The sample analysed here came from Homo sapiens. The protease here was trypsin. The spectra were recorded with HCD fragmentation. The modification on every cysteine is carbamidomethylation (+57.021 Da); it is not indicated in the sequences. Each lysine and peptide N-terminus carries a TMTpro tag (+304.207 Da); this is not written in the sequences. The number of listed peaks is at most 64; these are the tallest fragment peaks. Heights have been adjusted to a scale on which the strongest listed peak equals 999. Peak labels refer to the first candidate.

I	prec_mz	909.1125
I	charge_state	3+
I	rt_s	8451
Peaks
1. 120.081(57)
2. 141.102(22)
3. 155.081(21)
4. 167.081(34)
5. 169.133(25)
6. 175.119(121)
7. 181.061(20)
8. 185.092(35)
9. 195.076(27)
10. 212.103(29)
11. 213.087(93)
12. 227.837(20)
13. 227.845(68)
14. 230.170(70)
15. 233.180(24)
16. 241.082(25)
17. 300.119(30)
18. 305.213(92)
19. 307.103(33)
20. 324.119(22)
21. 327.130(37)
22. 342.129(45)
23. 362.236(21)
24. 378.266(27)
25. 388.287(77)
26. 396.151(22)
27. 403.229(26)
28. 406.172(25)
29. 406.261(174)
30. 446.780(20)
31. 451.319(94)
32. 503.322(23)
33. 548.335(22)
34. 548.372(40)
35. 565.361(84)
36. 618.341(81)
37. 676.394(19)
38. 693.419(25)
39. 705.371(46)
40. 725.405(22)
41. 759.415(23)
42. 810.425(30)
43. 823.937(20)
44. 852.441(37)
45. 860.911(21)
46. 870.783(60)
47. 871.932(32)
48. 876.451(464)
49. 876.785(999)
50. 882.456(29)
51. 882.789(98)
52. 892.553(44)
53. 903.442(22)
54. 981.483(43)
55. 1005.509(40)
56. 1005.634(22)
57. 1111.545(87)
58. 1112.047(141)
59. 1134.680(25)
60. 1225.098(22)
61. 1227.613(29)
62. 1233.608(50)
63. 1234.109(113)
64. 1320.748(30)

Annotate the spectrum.
- 120.081: Imm-F
- 175.119: y1
- 300.119: internal PDS
- 305.213: whole tag
- 378.266: a1
- 403.229: y3
- 406.261: b1
- 446.780: y5 2+
- 618.341: b3
- 705.371: b4
- 759.415: y11-H3PO4 2+
- 823.937: y12-H3PO4 2+
- 852.441: b5
- 876.451: precursor-H3PO4 3+
- 876.785: precursor-H3PO4 3+ M+1
- 892.553: y5
- 903.442: precursor-NH3 3+
- 981.483: b6
- 1005.509: y15-H3PO4 2+
- 1005.634: y6
- 1111.545: y17-H3PO4 2+
- 1112.047: y17-H3PO4 2+ M+1
- 1134.680: y7
- 1320.748: y9

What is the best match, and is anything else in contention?
TPDSFEES[Phospho]QGEEIGKVER (confident)

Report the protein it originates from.
F-actin-uncapping protein LRRC16A (CARMIL1, Q5VZK9), residues 1128 to 1145.

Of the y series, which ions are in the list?
y1, y3, y5, y6, y7 and y9.